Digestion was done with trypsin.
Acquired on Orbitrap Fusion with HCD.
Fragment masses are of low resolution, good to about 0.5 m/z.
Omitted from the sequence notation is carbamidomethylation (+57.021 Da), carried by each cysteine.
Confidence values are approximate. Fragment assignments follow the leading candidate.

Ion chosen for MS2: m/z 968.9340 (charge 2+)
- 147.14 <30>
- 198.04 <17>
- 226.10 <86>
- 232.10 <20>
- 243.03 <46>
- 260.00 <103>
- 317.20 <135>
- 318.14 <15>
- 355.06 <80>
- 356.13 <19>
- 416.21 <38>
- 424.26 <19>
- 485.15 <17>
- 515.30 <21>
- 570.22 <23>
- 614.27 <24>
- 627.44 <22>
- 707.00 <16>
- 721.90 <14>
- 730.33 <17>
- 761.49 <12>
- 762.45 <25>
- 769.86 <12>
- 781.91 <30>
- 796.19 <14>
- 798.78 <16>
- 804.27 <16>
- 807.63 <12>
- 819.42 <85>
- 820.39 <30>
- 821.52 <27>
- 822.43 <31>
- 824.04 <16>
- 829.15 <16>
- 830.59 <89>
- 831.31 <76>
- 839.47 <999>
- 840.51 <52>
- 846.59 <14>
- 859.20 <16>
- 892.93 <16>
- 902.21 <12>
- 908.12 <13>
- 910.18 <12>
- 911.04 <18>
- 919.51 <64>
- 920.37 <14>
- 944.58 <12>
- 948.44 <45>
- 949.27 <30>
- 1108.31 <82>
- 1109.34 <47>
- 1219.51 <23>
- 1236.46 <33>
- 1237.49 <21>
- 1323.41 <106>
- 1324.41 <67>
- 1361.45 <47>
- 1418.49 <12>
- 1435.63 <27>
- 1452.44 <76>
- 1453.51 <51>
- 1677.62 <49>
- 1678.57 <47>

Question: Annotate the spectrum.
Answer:
y1	147.14
y3	317.20
y4	416.21
y5	515.30
y7	762.45
y8	819.42
y9	948.44
y10	1108.31
y11	1236.46
y12	1323.41
y13	1452.44
y15++	839.47
y16++	919.51
b5	614.27
y11-NH3	1219.51
y13-NH3	1435.63
y14-H2O++	781.91
y15-H2O++	830.59
b2 or y2	260.00
y8 M+1	820.39
y9 M+1	949.27
y10 M+1	1109.34
y11 M+1	1237.49
y12 M+1	1324.41
y13 M+1	1453.51

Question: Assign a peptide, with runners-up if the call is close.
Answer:
#1 VCPQESQCEGSCVVGIK: 99%